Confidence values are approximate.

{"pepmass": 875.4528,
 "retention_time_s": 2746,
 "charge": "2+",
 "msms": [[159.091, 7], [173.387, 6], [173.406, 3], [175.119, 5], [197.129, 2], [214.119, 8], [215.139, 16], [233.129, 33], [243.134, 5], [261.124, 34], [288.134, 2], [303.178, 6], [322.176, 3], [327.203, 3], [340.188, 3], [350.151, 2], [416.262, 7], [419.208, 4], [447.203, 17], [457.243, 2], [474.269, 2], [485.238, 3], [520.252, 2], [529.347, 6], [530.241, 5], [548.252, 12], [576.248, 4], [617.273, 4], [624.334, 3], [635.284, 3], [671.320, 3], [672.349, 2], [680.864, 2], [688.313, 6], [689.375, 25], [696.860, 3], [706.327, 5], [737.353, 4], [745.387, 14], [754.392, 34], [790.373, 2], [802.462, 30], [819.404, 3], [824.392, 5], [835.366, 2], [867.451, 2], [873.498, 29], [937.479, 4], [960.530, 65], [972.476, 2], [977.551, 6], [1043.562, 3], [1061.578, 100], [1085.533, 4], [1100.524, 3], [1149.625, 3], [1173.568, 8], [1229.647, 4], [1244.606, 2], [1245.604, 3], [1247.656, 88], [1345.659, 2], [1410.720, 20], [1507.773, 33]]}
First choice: EIPYWTSAIC[Carbamidomethyl]LLQR
Certainty: 0.99
Close rivals: nothing close
Elemental formula: C80H124N20O22S; Explained intensity: 85%; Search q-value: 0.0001; Taxon: Ferrimicrobium acidiphilum; Neutral mass: 1748.891 Da; Residues whose order the peaks leave open: E1-I2
Interpreted peaks:
m/z 175.119: y1 +R
m/z 303.178: y2 +Q
m/z 416.262: y3 +L
m/z 529.347: y4 +L
m/z 689.375: y5 +C[Carbamidomethyl]
m/z 802.462: y6 +I
m/z 873.498: y7 +A
m/z 960.530: y8 +S
m/z 1061.578: y9 +T
m/z 1247.656: y10 +W
m/z 624.334: y10 2+
m/z 1410.720: y11 +Y
m/z 1507.773: y12 +P
m/z 754.392: y12 2+
m/z 243.134: b2 +EI
m/z 340.188: b3 +P
m/z 790.373: b6 +YWT
m/z 672.349: y5-NH3
m/z 1043.562: y9-H2O
m/z 1229.647: y10-H2O
m/z 696.860: y11-H2O 2+
m/z 745.387: y12-H2O 2+
m/z 322.176: b3-H2O
m/z 485.238: b4-H2O
m/z 671.320: b5-H2O
m/z 215.139: a2
m/z 233.129: int PY-CO
m/z 261.124: int PY
m/z 288.134: int WT
m/z 350.151: int YW
m/z 447.203: int PYW
m/z 548.252: int PYWT
m/z 635.284: int PYWTS
m/z 159.091: immonium W

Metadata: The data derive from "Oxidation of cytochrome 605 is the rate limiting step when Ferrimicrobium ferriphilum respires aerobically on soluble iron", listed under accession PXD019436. Derived from Ferrimicrobium acidiphilum DSM 19497. Sample conditions: run type: fraction series; strain: DSM 19497; material: cells; fraction: basic reverse phase fraction 04. Protein cleavage by trypsin. Acquisition details: instrument Orbitrap Fusion, fragmentation HCD.